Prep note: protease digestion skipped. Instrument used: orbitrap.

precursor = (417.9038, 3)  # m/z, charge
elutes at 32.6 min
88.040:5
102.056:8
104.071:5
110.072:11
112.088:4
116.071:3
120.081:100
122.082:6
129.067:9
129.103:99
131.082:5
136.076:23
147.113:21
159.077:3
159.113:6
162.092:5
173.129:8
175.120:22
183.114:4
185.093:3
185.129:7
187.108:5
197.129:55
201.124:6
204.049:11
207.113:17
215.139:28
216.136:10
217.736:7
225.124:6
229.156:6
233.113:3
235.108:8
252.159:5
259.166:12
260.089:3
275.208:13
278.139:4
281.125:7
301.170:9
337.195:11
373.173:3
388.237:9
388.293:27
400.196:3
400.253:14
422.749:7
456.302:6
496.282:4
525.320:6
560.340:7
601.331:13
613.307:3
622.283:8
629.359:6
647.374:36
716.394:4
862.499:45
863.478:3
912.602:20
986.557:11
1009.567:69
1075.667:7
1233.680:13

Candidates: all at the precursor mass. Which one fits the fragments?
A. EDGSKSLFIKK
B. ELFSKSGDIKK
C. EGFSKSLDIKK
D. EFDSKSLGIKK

B

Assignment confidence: almost certain, 99%
Fragment matches: 147.113 -> y1, 275.208 -> y2, 388.293 -> y3, 252.159 -> y4++, 560.340 -> y5, 647.374 -> y6, 388.237 -> y7++, 862.499 -> y8, 1009.567 -> y9, 337.195 -> y9+++, 129.103 -> y1-H2O, 629.359 -> y6-H2O, 422.749 -> y8-H2O++, 496.282 -> y9-H2O++, 225.124 -> b2-H2O, 102.056 -> a1, 215.139 -> a2, 207.113 -> internal FS-CO, 216.136 -> internal SK, 235.108 -> internal FS, 260.089 -> internal SGD, 373.173 -> internal SGDI, 88.040 -> imm D, 120.081 -> imm F